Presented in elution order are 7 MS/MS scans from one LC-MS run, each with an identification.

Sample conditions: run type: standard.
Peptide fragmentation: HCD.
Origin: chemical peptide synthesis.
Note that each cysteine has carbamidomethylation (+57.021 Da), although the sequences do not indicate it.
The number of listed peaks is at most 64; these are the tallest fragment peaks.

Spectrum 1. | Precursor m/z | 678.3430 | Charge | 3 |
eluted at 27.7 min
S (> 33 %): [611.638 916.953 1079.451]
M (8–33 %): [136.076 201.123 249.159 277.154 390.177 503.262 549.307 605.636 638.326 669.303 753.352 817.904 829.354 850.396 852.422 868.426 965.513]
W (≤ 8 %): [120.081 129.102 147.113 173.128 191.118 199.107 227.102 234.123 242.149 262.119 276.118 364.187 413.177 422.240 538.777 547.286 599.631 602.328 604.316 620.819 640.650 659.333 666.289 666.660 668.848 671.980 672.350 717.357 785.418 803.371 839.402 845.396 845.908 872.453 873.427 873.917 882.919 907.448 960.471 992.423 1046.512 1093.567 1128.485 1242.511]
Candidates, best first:
#1 LSPTSQKGTSSSSSYIFQK [very high]
Precursor mass error: -2.0 ppm
Bonds covered: 9 of 18
Order not fixed by the main ion series: S5-S10, S14-I16, F17-Q18
Fragment matches:
120.081: immonium F
129.102: y1-H2O
136.076: immonium Y
147.113: y1
173.128: a2
201.123: b2
276.118: internal TSS
364.187: internal SYI
422.240: y3
611.638: y17+++
640.650: y18+++
785.418: y6
817.904: y15++
868.426: y16++
872.453: y7
916.953: y17++
960.471: y18++
1046.512: y9

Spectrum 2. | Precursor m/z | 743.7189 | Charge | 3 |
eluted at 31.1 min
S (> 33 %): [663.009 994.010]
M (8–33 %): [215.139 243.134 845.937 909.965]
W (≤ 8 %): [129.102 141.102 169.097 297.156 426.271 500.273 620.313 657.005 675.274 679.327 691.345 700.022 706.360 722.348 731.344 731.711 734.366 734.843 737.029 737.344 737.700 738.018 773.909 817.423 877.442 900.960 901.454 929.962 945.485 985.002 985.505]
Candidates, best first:
#1 LEPAQGSLHTQSQYWRLSK [high]
Precursor mass error: +0.5 ppm
Bonds covered: 6 of 18
Order not fixed by the main ion series: L1-E2, L8-K19
Fragment matches:
129.102: y1-H2O
141.102: internal PA-CO
169.097: internal PA
215.139: a2
243.134: b2
297.156: internal PAQ
663.009: y17+++
773.909: y12++
817.423: y13++
845.937: y14++
900.960: y15-H2O++
901.454: y15-NH3++
909.965: y15++
945.485: y16++
985.002: y17-H2O++
985.505: y17-NH3++
994.010: y17++

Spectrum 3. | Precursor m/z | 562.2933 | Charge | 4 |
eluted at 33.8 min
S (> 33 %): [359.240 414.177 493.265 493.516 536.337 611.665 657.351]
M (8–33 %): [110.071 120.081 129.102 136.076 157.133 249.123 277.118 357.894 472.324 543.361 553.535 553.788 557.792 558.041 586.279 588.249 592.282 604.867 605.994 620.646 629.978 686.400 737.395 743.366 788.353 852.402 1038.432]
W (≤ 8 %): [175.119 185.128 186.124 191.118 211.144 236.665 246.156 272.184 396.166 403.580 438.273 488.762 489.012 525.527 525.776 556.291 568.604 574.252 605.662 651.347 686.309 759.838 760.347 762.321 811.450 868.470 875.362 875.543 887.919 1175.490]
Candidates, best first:
#1 FEHPNSYYHPVFGKAILAR [very high]
Precursor mass error: +0.4 ppm
Bonds covered: 16 of 18
Order not fixed by the main ion series: S6-Y7, P10-V11
Fragment matches:
110.071: immonium H
120.081: immonium F
136.076: immonium Y
157.133: internal AI-CO
175.119: y1
185.128: internal AI
186.124: internal GK
236.665: y4++
246.156: y2
249.123: a2
272.184: y5++
277.118: b2
357.894: y10+++
359.240: y3
396.166: b3-H2O
403.580: y11+++
414.177: b3
438.273: y8++
472.324: y4
493.265: y17++++
493.516: y17++++ isotope
525.527: y18++++
525.776: y18++++ isotope
536.337: y10++
543.361: y5
557.792: precursor-H2O++++
558.041: precursor-NH3++++
568.604: b14+++
588.249: b9++
592.282: b15+++
604.867: y11++
611.665: y16+++
629.978: b16+++
657.351: y17+++
686.309: b11++
686.400: y12++
759.838: b12++
760.347: b12++ isotope
762.321: internal PNSYYH
788.353: b13++
811.450: y14++
852.402: b14++
868.470: y15++
875.362: b7
875.543: y8
887.919: b15++
1038.432: b8
1175.490: b9

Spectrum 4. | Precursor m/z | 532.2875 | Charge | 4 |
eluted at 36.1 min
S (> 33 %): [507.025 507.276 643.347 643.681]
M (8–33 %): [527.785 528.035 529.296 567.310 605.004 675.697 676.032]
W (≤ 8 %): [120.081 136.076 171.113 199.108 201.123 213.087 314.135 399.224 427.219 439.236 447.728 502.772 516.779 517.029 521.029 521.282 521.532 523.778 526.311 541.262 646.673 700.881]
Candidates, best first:
#1 TPDINPAWYASRGIRPVGR [high]
Precursor mass error: +1.3 ppm
Bonds covered: 5 of 18
Order not fixed by the main ion series: P6-R19
Fragment matches:
136.076: immonium Y
171.113: a2
199.108: b2
314.135: b3
399.224: a4
427.219: b4
507.025: y18++++
507.276: y18++++ isotope
526.311: y10-NH3++
527.785: precursor-H2O++++
528.035: precursor-NH3++++
529.296: y14+++
541.262: b5
567.310: y15+++
605.004: y16+++
643.347: y17+++
643.681: y17+++ isotope
675.697: y18+++
676.032: y18+++ isotope
700.881: y12-NH3++

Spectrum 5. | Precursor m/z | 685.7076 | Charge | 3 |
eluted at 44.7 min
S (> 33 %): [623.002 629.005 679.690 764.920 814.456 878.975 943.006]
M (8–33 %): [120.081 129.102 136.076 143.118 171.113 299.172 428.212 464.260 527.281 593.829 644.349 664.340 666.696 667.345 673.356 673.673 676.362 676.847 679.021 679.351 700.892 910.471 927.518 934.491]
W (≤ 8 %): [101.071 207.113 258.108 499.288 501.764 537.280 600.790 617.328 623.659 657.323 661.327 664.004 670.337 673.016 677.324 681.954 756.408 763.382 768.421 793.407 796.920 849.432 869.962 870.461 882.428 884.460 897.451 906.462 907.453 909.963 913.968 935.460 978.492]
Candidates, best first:
#1 GLQEVQITLAARLGEAEEK [very high]
Precursor mass error: +0.1 ppm
Bonds covered: 10 of 18
Order not fixed by the main ion series: A11-K19
Fragment matches:
101.071: immonium Q
129.102: y1-H2O
143.118: a2
171.113: b2
258.108: internal QE
299.172: b3
428.212: b4
499.288: a5
501.764: y9++
527.281: b5
537.280: y10++
593.829: y11++
629.005: y17+++
644.349: y12++
666.696: y18+++
700.892: y13++
756.408: y14-NH3++
764.920: y14++
768.421: b7
814.456: y15++
869.962: y16-H2O++
870.461: y16-NH3++
878.975: y16++
934.491: y17-NH3++
943.006: y17++

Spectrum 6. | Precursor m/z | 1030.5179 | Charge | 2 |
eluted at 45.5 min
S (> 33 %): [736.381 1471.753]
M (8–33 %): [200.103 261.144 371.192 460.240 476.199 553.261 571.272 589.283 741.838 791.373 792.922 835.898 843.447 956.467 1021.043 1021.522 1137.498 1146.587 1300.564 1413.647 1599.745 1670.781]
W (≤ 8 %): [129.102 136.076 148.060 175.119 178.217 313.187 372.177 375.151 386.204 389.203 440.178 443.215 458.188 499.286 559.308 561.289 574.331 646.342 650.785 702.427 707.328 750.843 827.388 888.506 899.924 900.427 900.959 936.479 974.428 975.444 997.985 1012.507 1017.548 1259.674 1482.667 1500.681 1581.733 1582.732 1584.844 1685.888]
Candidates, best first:
#1 STADTLPDLEEWKSAAGLR [very high]
Precursor mass error: -0.5 ppm
Bonds covered: 12 of 18
Order not fixed by the main ion series: S1-T2, P7-D8, S14-L18
Fragment matches:
175.119: y1
200.103: internal AAG
313.187: internal AAGL
372.177: internal LEE
375.151: b4
458.188: b5-H2O
476.199: b5
561.289: a6
571.272: b6-H2O
574.331: y6
589.283: b6
702.427: y7
736.381: y13++
792.922: y14++
843.447: y15++
888.506: y8
900.959: y16++
936.479: y17++
1017.548: y9
1021.522: precursor-H2O++
1146.587: y10
1259.674: y11
1471.753: y13
1584.844: y14
1685.888: y15

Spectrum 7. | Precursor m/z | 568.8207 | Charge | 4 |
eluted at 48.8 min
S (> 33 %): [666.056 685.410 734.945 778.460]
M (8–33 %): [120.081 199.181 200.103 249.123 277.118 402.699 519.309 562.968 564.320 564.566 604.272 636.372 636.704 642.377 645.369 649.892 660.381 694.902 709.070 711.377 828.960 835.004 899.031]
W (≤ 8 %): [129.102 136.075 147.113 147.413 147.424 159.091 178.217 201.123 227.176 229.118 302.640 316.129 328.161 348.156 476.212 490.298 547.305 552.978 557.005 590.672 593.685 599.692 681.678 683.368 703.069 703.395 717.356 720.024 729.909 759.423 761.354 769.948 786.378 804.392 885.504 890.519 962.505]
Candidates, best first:
#1 FEAQQLSVANMWKLRPLLK [very high]
Precursor mass error: -1.1 ppm
Bonds covered: 10 of 18
Order not fixed by the main ion series: N10-L18
Fragment matches:
120.081: immonium F
129.102: y1-H2O
147.113: y1
159.091: immonium W
199.181: internal LL-CO
200.103: internal AQ
201.123: internal LS
227.176: internal LL
249.123: a2
277.118: b2
328.161: internal AQQ
348.156: b3
476.212: b4
490.298: y12+++
519.309: y13+++
557.005: y14+++
564.320: precursor-H2O++++
564.566: precursor-NH3++++
599.692: y15+++
604.272: b5
642.377: y16+++
649.892: y10++
666.056: y17+++
685.410: y11++
709.070: y18+++
717.356: b6
734.945: y12++
769.948: y13-NH3++
778.460: y13++
786.378: b7-H2O
804.392: b7
835.004: y14++
890.519: y15-NH3++
899.031: y15++